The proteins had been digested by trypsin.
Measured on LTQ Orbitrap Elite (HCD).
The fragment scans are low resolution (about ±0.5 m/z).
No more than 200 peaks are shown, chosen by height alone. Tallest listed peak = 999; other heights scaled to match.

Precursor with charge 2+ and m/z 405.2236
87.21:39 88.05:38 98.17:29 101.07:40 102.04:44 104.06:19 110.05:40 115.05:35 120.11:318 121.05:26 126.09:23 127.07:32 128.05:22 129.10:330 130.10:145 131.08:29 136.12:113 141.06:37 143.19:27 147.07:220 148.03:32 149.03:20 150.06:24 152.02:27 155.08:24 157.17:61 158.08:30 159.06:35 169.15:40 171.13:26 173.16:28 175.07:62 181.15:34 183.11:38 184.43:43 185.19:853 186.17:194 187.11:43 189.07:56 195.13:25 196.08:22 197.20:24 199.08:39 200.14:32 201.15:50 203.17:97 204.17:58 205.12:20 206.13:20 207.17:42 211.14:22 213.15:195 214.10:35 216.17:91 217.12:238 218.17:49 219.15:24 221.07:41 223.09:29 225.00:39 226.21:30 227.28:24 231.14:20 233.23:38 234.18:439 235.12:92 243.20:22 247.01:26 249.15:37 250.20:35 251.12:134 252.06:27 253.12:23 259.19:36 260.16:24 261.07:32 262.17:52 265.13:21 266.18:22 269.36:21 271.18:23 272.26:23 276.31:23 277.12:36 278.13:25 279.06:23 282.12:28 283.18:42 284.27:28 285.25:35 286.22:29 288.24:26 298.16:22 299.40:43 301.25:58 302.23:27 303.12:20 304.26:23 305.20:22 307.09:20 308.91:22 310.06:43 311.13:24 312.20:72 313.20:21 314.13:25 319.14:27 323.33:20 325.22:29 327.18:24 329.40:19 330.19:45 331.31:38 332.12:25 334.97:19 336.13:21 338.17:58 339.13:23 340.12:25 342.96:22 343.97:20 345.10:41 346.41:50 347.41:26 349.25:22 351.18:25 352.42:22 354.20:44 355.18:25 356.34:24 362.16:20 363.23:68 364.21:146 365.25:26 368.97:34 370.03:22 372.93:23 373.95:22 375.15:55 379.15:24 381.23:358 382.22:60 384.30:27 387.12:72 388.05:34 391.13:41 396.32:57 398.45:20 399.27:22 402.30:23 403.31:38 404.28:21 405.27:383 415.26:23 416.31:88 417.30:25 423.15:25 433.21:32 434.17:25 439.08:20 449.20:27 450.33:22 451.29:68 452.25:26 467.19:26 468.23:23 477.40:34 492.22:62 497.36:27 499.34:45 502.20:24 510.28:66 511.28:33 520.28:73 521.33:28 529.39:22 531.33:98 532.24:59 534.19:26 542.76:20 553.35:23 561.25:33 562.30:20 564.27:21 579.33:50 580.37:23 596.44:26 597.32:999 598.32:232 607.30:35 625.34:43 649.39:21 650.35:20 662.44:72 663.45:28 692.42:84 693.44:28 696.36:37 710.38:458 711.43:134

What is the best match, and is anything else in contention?
VLSEFSK
Chance of being right: 0.99

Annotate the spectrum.
120.11 F immonium, 129.10 y1-H2O, 147.07 y1, 185.19 a2, 213.15 b2, 216.17 y2-H2O, 217.12 y2-NH3, 234.18 y2, 364.21 y3-NH3, 365.25 y3-NH3 13C, 381.23 y3, 382.22 y3 13C, 510.28 y4, 597.32 y5, 598.32 y5 13C, 692.42 y6-H2O, 710.38 y6, 711.43 y6 13C

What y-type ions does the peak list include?
y1, y2, y3, y4, y5 and y6.

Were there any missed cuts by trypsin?
Zero missed sites.

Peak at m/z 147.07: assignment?
The ion y1 accounts for m/z 147.07: the last residue (K), charge 1+.

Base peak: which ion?
m/z 597.32 is identified as y5, representing the last 5 residues (SEFSK), charge 1+.